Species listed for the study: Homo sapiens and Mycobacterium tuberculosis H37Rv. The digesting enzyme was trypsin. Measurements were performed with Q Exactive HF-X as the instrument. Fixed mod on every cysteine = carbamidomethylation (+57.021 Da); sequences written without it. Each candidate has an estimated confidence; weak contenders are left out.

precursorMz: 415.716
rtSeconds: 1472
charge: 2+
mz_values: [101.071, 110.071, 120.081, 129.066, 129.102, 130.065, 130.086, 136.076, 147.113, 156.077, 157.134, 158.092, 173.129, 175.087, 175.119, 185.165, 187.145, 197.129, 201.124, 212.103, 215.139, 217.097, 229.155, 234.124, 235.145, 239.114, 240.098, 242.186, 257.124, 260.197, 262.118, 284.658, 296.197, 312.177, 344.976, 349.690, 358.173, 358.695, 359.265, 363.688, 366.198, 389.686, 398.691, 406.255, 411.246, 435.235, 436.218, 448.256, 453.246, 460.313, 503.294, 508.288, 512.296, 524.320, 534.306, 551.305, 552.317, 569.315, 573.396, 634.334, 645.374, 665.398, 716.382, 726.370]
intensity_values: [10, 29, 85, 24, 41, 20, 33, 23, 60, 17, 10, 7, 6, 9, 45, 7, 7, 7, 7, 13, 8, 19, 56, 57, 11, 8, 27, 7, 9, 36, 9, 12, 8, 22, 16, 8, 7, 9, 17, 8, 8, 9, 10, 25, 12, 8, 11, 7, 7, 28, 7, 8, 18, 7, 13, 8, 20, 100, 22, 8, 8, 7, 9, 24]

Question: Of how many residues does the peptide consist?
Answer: A total of 7 residues.

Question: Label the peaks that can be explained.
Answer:
569.315	y5
120.081	imm F
234.124	a2
175.119	y1
110.071	imm H
312.177	y2
512.296	y4
411.246	y3
262.118	b2
716.382	y6
358.695	y6^2+
551.305	y5-H2O
349.690	y6-H2O^2+
158.092	y1-NH3

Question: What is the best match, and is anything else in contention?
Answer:
1. NFGTVHR | 99%

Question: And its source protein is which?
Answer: Haloalkane dehalogenase 1 (dhmA1, P9WMS3, Mycobacterium tuberculosis), residues 181 to 187.